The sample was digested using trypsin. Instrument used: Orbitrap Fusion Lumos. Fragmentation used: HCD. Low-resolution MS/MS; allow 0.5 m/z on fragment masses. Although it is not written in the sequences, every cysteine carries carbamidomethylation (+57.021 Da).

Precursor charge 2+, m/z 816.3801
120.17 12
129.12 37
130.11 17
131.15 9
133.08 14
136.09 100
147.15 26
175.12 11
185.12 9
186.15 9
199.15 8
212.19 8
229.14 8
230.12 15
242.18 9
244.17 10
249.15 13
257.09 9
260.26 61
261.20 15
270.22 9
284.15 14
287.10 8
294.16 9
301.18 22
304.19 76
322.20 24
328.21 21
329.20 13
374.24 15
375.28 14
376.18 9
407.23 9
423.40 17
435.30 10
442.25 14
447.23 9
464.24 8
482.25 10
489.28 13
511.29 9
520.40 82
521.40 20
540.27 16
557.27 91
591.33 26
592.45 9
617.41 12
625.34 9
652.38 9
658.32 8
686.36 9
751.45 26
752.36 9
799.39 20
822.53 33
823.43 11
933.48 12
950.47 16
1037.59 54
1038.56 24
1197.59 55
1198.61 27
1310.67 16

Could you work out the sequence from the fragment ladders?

At charge 2+, a precursor m/z of 816.3801 gives a neutral mass of 1630.746 Da.

The y series goes from the C-terminus, and its starting value is water plus a proton (19.018):
y1 147.15: +128.13 = K/Q
y2 260.26: +113.11 = L/I
y3 423.40: +163.14 = Y
y4 520.40: +97.00 = P
y5 591.33: +70.93 = A
y6 751.45: +160.12 = C(+57.02)
y7 822.53: +71.08 = A
y8 950.47: +127.94 = K/Q
y9 1037.59: +87.12 = S
y10 1197.59: +160.00 = C(+57.02)
y11 1310.67: +113.08 = L/I
Mass difference, last y ion to MH+: 321.08 = a gap, not read here

Series: b; read from: N-terminus; start: a proton (1.007):
b 322.20: +321.19 = a gap, not read here
b 435.30: +113.10 = L/I

Sequence with mass gaps: (321.19 Da)LCS(K/Q)ACAPYL(K/Q). Each L may be isoleucine.

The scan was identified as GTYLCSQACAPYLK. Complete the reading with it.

Gap 321.19 -> GTY (321.132)
Calculated mass 1630.748 Da; observed 1630.746 Da.

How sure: 0.99
Marked peaks:
147.15  y1 +K
260.26  y2 +L
423.40  y3 +Y
520.40  y4 +P
591.33  y5 +A
751.45  y6 +C
822.53  y7 +A
950.47  y8 +Q
1037.59  y9 +S
1197.59  y10 +C
1310.67  y11 +L
322.20  b3 +GTY
435.30  b4 +L
129.12  y1-H2O
242.18  y2-H2O
933.48  y8-NH3
304.19  b3-H2O
294.16  a3
407.23  a4
136.09  imm. Y
521.40  y4 isotope
592.45  y5 isotope
752.36  y6 isotope
823.43  y7 isotope
1038.56  y9 isotope
1198.61  y10 isotope